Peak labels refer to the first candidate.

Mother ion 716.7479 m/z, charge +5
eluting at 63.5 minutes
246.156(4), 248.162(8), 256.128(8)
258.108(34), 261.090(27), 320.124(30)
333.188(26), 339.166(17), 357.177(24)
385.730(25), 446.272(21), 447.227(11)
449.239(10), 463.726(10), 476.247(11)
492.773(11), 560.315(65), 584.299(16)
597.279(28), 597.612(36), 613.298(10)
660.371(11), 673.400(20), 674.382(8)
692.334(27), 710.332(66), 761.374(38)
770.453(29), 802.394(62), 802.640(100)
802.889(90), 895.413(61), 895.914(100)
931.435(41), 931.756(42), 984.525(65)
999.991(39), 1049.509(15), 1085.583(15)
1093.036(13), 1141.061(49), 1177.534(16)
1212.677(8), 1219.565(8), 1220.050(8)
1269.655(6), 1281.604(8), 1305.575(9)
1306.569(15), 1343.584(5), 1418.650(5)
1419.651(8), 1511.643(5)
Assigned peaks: 246.16 = y2 +AR | 333.19 = y3 +S | 446.27 = y4 +L | 560.32 = y5 +N | 673.40 = y6 +L | 770.45 = y7 +P | 385.73 = y7^2 | 1141.06 = y21^2 | 261.09 = b2 +EM | 1281.60 = b12-H2O
Sequence: EMLPGTLHGEPHPSEGPWGTPREDMAPLNLSAR
Probability: 90%
PTMs: none; Monoisotopic mass: 3578.7035 Da; Backbone bonds with an ion: 8 of 32; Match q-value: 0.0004; Protein match: Protein Wiz (Wiz, O88286); Position in protein: 1221-1253; Protein's organism: Mus musculus

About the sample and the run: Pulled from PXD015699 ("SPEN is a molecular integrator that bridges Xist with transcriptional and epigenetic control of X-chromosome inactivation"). The sample under study is from Mus musculus. Sample conditions: material: nuclear extract; extract: GFP-trap immunoprecipitate. Digestion enzyme: trypsin. The spectra come from Q Exactive HF-X, and fragmentation was by HCD.